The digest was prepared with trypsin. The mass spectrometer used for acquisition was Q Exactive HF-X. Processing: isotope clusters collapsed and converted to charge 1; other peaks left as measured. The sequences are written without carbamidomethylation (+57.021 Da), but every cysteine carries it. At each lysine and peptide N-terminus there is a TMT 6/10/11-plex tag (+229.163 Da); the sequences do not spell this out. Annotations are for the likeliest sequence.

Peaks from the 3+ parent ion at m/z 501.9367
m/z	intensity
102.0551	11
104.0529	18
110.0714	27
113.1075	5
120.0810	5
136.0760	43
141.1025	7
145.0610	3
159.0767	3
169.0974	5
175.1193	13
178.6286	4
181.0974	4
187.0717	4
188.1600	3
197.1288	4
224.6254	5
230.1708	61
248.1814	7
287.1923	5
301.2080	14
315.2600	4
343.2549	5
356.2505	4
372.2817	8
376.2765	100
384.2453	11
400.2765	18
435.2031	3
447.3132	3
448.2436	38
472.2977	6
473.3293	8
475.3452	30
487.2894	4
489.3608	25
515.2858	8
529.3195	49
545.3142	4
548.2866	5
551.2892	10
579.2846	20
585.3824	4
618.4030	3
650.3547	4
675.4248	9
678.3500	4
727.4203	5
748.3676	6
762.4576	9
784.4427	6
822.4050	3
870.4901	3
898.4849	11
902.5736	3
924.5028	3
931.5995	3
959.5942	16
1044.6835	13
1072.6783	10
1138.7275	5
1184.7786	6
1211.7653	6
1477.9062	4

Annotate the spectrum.
y1: 376.2765
y2: 489.3608
y3: 618.4030
y4: 675.4248
y5: 762.4576
b1: 301.2080
b2: 448.2436
b3: 579.2846
b2-CH4SO: 384.2453
b3-CH4SO: 515.2858
b4-CH4SO: 678.3500
b6-CH4SO: 822.4050
a3: 551.2892
Imm-E: 102.0551
Imm-M: 104.0529
Imm-Y: 136.0760
tag ion: 230.1708

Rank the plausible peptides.
AM[Oxidation]MYSGELK, 0.99

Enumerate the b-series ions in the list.
b1, b2 and b3.

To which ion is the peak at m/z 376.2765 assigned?
m/z 376.2765 corresponds to y1, i.e. the last residue (K), charge 1+.

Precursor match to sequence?
Compared with the calculated m/z (501.9366), the error amounts to +0.3 ppm.